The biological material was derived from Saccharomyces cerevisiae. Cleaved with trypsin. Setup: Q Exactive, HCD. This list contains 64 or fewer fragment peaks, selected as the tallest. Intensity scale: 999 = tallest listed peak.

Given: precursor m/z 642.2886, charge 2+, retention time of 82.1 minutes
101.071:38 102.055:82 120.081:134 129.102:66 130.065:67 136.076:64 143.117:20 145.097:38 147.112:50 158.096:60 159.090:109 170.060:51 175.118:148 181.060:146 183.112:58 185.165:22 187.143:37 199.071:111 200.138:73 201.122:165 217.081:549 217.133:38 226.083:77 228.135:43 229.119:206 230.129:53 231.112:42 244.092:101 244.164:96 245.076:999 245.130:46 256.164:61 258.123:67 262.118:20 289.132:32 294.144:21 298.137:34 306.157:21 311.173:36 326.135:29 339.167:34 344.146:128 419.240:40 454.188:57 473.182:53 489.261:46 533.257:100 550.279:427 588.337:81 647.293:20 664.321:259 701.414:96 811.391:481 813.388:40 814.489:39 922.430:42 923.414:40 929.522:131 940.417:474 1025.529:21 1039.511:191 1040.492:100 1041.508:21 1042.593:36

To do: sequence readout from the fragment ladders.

With m/z 642.2886 and charge 2+, the precursor has a neutral mass of 1282.563 Da.

y ions in order from the C-terminus, measured from water plus a proton (19.018):
y1 175.118: +156.100 = R
y2 306.157: +131.039 = M
y4 550.279: +244.122 = tentatively F + P, or L/I + M, order unknown
y5 664.321: +114.042 = N
y6 811.391: +147.070 = F
y7 940.417: +129.026 = E
End of the y ladder to MH+: 343.15 = a gap, left open

Reading from the N-terminal end, the b series starts at a proton (1.007):
b2 245.076: +244.069 = tentatively D + E, or M(+15.99) + P, order unknown
b3 344.146: +99.070 = V
b4 473.182: +129.036 = E

Reading, N- to C-terminus: [244.069]VEFN[244.122]MR (unresolved stretches are given as masses).

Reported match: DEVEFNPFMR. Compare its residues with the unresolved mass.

Gap 244.069 -> DE (244.070)
Gap 244.122 -> PF (244.121)
Whole peptide: calculated 1282.565 Da, measured 1282.563.

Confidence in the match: confident, 99%
Peak labels: 102.055 is imm(E), 120.081 is imm(F), 175.118 is y1, 201.122 is int(EV-CO), 217.081 is a2, 229.119 is int(EV), 245.076 is b2, 262.118 is int(FN), 289.132 is y2-NH3, 306.157 is y2, 326.135 is b3-H2O, 344.146 is b3, 473.182 is b4, 533.257 is y4-NH3, 550.279 is y4, 647.293 is y5-NH3, 664.321 is y5, 811.391 is y6, 922.430 is y7-H2O, 923.414 is y7-NH3, 940.417 is y7, 1039.511 is y8